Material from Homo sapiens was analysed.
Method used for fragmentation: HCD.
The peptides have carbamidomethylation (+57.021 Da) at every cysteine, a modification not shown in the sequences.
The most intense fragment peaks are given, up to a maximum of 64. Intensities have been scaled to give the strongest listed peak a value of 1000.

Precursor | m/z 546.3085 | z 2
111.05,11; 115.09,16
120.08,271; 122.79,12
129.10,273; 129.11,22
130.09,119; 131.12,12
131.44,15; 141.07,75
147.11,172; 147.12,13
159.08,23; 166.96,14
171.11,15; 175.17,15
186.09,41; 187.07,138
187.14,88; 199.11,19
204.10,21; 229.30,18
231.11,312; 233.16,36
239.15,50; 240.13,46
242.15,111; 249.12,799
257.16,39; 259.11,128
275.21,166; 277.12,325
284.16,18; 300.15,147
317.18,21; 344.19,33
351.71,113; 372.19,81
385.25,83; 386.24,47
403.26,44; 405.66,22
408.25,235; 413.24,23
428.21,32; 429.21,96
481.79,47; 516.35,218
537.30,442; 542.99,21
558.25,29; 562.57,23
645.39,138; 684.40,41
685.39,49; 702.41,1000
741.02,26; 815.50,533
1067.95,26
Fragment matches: 147.11: y1; 275.21: y2; 403.26: y3; 516.35: y4; 645.39: y5; 702.41: y6; 351.71: y6++; 815.50: y7; 408.25: y7++; 481.79: y8++; 277.12: b2; 129.10: y1-H2O; 130.09: y1-NH3; 385.25: y3-H2O; 386.24: y3-NH3; 684.40: y6-H2O; 685.39: y6-NH3; 259.11: b2-H2O; 372.19: b3-H2O; 429.21: b4-H2O; 558.25: b5-H2O; 249.12: a2; 537.30: precursor-H2O++; 159.08: GE-CO internal; 171.11: LG internal; 187.07: GE internal; 242.15: LQ internal; 257.16: QK internal; 300.15: LGE internal; 413.24: LGEL internal; 428.21: GELQ internal; 120.08: imm F
Top candidate: EFLGELQKK, probability 99%
Share of listed intensity explained: 85% | Backbone bonds with an ion: 8 of 8 | Measured neutral mass: 1090.602 Da